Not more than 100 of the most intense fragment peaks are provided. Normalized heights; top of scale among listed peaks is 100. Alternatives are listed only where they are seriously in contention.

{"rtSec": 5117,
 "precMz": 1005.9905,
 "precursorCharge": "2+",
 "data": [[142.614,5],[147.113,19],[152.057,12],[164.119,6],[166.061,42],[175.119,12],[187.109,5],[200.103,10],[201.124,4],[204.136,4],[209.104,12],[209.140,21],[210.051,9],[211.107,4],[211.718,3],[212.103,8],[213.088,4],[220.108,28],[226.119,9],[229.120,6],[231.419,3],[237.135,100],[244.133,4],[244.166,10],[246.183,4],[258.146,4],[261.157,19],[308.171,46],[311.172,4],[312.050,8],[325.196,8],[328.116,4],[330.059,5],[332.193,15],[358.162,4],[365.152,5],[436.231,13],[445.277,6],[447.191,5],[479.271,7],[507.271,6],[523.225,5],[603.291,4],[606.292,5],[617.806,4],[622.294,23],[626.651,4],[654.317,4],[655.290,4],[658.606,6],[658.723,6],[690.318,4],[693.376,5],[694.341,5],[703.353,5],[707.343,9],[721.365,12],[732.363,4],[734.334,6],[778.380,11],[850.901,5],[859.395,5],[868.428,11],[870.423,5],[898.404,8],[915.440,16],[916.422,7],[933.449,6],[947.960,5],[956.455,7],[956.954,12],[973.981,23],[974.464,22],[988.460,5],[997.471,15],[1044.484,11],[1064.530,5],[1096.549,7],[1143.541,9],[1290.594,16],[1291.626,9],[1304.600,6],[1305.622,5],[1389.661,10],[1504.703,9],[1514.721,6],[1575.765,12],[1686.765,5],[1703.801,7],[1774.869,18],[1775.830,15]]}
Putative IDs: no confident match

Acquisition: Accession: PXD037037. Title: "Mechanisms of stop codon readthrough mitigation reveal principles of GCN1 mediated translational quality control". Species listed for the study: Caenorhabditis elegans and Homo sapiens. Proteins were proteolysed with trypsin. Instrument: Q Exactive HF, HCD.